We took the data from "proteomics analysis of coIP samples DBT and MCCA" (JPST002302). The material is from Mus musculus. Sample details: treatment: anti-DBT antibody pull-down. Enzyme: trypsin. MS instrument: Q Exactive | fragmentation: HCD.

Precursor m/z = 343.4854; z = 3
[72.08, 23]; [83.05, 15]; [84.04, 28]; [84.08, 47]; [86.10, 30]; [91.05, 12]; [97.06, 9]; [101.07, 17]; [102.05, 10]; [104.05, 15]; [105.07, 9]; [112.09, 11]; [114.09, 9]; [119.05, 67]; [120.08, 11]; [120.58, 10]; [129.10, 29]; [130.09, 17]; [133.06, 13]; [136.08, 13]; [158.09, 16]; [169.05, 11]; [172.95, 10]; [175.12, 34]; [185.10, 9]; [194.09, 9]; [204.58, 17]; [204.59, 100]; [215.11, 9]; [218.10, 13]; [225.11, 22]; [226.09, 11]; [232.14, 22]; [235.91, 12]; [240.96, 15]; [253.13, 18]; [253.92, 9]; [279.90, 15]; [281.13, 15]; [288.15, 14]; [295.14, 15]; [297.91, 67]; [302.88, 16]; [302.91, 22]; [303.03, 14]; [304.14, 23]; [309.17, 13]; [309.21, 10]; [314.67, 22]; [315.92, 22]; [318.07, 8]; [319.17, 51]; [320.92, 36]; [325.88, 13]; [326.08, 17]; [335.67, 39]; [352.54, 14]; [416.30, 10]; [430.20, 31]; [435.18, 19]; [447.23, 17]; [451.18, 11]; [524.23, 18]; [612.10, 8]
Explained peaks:
- y1, 175.12
- y2, 232.14
- y3, 319.17
- y4, 447.23
- b2, 288.15
- b3, 435.18
- b3 2+, 218.10
- y1-NH3, 158.09
- y2-NH3, 215.11
- y4-NH3, 430.20
- imm. Q-NH3, 84.04
- imm. Q, 101.07
- imm. M, 104.05
- imm. R-NH3, 112.09
Putative peptide: RMM[Oxidation]M[Oxidation]QSGR
Reliability: tentative
Could also be: RM[Oxidation]M[Oxidation]MQSGR [speculative]; RM[Oxidation]MM[Oxidation]QSGR [speculative]
Positional isomers that this scan does not fully resolve.